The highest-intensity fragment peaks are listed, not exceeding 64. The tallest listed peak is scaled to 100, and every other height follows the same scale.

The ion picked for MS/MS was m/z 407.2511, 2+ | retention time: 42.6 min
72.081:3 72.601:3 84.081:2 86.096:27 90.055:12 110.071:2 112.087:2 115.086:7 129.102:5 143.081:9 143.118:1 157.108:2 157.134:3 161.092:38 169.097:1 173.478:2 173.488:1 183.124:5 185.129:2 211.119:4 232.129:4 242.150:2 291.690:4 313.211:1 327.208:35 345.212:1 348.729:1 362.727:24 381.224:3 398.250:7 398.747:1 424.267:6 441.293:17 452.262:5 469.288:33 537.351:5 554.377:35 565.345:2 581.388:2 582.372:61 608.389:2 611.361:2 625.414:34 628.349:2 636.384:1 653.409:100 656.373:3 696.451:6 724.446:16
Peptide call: RALGALAAA
Probability correct: 0.60
Other contenders: RLQAIAAA (0.40)
More than one sequence is compatible with the scan.
Identified fragments under the best match:
ion	m/z
y1	90.055
y2	161.092
y3	232.129
y4	345.212
b4	398.250
b5	469.288
b6	582.372
b6 2+	291.690
b7	653.409
b7 2+	327.208
b8	724.446
b8 2+	362.727
y2-H2O	143.081
b2-NH3	211.119
b4-NH3	381.224
b5-NH3	452.262
b6-NH3	565.345
b7-NH3	636.384
a5	441.293
a6	554.377
a7	625.414
a8	696.451
int(AL-CO)	157.134
int(AL)	185.129
int(ALG)	242.150
imm L/I	86.096
imm R-NH3	112.087

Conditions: The sample analysed here came from Homo sapiens. The sample: run type: fraction series; strain: SK-N-MC expressing HLA-A*02:01; material: cells; health: Ewing sarcoma; treatment: interferon gamma; dose: 100 IU/mL; time: 24 h; extract: HLA class I peptides (bb7.2 immunoprecipitation); fraction: 5. The peptides under study were measured in the absence of a protease digestion step. How were the spectra acquired? On Orbitrap Fusion, using HCD.